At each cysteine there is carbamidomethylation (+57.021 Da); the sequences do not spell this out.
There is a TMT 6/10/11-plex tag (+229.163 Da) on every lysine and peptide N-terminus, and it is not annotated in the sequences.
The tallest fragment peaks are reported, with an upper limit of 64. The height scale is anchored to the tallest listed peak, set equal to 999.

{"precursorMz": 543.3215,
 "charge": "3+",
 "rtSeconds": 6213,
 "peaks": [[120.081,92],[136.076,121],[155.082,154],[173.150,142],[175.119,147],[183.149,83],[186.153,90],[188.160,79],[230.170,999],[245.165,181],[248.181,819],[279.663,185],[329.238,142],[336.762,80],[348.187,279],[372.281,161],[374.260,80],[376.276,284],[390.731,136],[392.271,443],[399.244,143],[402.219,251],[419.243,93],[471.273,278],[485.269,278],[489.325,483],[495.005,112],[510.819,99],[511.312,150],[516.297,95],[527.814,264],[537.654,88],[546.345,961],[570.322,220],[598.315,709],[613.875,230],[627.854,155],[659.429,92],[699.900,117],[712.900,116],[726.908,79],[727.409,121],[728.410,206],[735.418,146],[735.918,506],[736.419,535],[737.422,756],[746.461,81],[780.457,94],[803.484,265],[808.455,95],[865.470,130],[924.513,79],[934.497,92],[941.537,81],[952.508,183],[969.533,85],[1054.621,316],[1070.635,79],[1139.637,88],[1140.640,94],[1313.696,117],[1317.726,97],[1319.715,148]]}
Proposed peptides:
1. GDRGPIGSIGP[Oxidation]K (very likely, 90%)
Monoisotopic mass: 1626.9459 Da
Error: -2.0 ppm
Intensity explained: 45%
Bonds covered: 8 of 11
From protein: Collagen alpha-3(VI) chain (COL6A3, P12111)
Species: Homo sapiens
Order taken from the database: G1-D2, G4-I6
Fragment ions:
- whole tag, 230.170
- y2++, 245.165
- b3++, 279.663
- b5-NH3++, 348.187
- y1, 376.276
- b2, 402.219
- b8++, 485.269
- y2, 489.325
- y3, 546.345
- b10++, 570.322
- b4-NH3, 598.315
- y10++, 613.875
- y4, 659.429
- y5, 746.461
- y6, 803.484
- b6-NH3, 808.455
- b7-NH3, 865.470
- a8, 941.537
- b8-NH3, 952.508
- b8, 969.533
- y9, 1070.635
- b10, 1139.637
- b10 iso1, 1140.640

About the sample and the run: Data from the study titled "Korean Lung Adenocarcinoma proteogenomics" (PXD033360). This one is from Homo sapiens. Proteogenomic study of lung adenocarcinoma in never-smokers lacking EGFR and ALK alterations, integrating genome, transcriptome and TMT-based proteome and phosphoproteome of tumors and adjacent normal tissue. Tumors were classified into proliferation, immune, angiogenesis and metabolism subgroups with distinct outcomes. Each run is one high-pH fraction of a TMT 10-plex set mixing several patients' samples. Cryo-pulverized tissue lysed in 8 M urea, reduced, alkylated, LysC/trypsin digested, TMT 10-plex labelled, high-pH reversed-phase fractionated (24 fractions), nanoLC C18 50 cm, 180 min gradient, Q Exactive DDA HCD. Experimental condition: material: lung tissue; clinical group: never-smoker lung adenocarcinoma without EGFR or ALK alteration; extract: tryptic peptides, high-pH reversed-phase fraction, global proteome; fraction: 1. Digestion: trypsin. Run on Q Exactive, fragmented with HCD.